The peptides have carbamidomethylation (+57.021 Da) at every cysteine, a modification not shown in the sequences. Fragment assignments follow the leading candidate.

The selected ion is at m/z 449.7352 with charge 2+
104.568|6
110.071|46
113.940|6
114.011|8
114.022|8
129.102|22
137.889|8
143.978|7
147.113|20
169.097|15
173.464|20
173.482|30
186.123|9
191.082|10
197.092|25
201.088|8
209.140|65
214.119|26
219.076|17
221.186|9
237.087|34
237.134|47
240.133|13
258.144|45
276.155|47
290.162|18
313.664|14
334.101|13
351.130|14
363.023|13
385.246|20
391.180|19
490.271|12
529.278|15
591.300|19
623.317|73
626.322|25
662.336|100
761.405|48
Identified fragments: 147.113 [y1 +K] | 276.155 [y2 +E] | 391.180 [y3 +D] | 591.300 [y5 +SL] | 662.336 [y6 +A] | 761.405 [y7 +V] | 237.134 [b2 +HV] | 623.317 [b6] | 129.102 [y1-H2O] | 258.144 [y2-H2O] | 290.162 [b3-H2O] | 490.271 [b5-H2O] | 209.140 [a2] | 110.071 [imm H]
First choice: HVASLDEK, 0.99
Mods: none | Elemental formula: C38H63N11O14 | Bonds covered: 6 of 7 | Organism: Schizosaccharomyces japonicus | Measured neutral mass: 897.456 Da

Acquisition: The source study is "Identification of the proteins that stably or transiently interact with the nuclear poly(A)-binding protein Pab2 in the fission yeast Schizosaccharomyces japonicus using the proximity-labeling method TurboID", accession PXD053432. Organism(s): Schizosaccharomyces japonicus. Conditions of this sample: material: vegetative cells; genotype: parental strain (untagged); treatment: no bait (parental control); extract: streptavidin enrichment of biotinylated proteins. Proteins were cut into peptides with trypsin. Data were collected with HCD fragmentation on Orbitrap Fusion.